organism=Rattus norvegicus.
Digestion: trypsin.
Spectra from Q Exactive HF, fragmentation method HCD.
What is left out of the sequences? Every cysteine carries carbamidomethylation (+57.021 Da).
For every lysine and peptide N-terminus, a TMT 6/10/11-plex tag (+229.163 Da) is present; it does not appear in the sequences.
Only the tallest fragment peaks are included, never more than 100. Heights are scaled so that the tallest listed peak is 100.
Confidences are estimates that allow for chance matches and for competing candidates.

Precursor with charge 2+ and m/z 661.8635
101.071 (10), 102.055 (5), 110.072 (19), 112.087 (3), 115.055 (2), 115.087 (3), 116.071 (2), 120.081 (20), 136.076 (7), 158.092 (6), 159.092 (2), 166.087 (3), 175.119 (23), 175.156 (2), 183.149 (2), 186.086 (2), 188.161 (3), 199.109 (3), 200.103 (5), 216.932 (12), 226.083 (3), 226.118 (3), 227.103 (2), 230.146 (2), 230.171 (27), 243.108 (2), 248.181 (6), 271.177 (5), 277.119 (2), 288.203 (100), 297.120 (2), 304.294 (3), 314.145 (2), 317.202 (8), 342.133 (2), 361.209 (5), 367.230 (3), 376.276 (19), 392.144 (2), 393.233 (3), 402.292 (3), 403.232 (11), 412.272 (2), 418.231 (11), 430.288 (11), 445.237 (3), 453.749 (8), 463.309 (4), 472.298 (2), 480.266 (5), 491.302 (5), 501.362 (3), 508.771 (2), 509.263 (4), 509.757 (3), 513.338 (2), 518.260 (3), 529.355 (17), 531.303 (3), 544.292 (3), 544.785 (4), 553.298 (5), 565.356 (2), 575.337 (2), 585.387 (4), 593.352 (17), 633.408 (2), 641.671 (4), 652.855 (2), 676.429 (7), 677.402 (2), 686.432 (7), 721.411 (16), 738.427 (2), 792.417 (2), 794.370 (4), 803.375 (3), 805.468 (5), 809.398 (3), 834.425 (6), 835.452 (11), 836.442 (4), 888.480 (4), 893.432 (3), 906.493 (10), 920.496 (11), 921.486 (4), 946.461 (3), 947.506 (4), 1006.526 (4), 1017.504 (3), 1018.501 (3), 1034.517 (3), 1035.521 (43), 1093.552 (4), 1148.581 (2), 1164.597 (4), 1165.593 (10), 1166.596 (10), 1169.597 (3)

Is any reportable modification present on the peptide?
None.

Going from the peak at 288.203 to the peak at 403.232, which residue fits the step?
The spacing of 115.029 matches aspartate (D), whose residue mass is 115.027.

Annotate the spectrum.
102.06: E immonium
112.09: R-NH3 immonium
120.08: F immonium
158.09: y1-NH3
175.12: y1
230.17: whole tag
271.18: y2-NH3
277.12: int(FE)
288.20: y2
317.20: b1
392.14: int(FED)
402.29: a2
403.23: y3
412.27: b2-H2O
430.29: b2
501.36: a3
518.26: y4
529.36: b3
652.86: precursor-H2O++
676.43: b4
794.37: y6
805.47: b5
893.43: y7
920.50: b6
1006.53: y8
1017.50: b7-H2O
1018.50: b7-H2O 13C
1035.52: b7

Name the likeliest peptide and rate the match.
SLVFEDDLR
Confidence: almost certain

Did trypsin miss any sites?
No missed sites.

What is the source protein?
procollagen galactosyltransferase (Colgalt1, A6K9X0), residues 426 to 434.